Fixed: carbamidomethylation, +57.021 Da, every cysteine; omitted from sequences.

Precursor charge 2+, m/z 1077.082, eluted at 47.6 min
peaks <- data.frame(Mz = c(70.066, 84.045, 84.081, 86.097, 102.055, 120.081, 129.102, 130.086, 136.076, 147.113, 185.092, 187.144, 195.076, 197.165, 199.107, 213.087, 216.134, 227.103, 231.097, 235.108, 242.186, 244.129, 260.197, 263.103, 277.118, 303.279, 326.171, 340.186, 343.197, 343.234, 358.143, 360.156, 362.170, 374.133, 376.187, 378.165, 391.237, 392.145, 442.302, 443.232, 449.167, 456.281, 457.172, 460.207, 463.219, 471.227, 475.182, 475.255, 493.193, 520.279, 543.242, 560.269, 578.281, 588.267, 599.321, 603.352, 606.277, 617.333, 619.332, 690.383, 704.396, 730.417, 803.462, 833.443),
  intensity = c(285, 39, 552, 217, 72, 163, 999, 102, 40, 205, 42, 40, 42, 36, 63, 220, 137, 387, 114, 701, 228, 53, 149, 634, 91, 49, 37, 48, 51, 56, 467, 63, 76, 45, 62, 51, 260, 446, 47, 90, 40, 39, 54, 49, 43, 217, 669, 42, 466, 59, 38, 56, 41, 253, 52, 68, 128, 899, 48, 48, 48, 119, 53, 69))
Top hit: DFETLKVDFLSKLPEMLK 99%
Mods: none | Formula: C100H161N21O29S | Intensity explained: 92% | Cleavages seen: 12 of 17 | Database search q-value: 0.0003 | Protein: Glutathione S-transferase class-mu 26 kDa isozyme (P08515) | Neutral mass: 2152.149 Da
Peaks accounted for: 70.066 [immonium P]; 84.045 [immonium E-H2O]; 84.081 [immonium K-NH3]; 86.097 [immonium L/I]; 102.055 [immonium E]; 120.081 [immonium F]; 129.102 [y1-H2O]; 130.086 [y1-NH3]; 147.113 [y1]; 199.107 [int PE-CO]; 213.087 [int ET-H2O]; 216.134 [int SK]; 227.103 [int PE]; 231.097 [int ET]; 235.108 [a2]; 242.186 [y2-H2O]; 260.197 [y2]; 263.103 [b2]; 277.118 [int FE]; 340.186 [int LPE]; 343.197 [int KVD]; 343.234 [int TLK]; 358.143 [int PEM]; 360.156 [int FET-H2O]; 362.170 [int VDF]; 374.133 [b3-H2O]; 376.187 [int DFL]; 378.165 [int FET]; 391.237 [y3]; 392.145 [b3]; 442.302 [int TLKV]; 456.281 [int LKVD]; 463.219 [int DFLS]; 471.227 [int LPEM]; 475.182 [b4-H2O]; 475.255 [int VDFL]; 493.193 [b4]; 520.279 [y4]; 578.281 [a5]; 588.267 [b5-H2O]; 599.321 [y5-H2O]; 603.352 [y10^2]; 606.277 [b5]; 617.333 [y5]; 730.417 [y6]; 833.443 [b7]

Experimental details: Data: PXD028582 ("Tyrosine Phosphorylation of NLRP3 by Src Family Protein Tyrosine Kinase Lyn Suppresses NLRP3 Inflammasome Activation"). The material is from Mus musculus. The protease here was trypsin. Acquired on Q Exactive HF.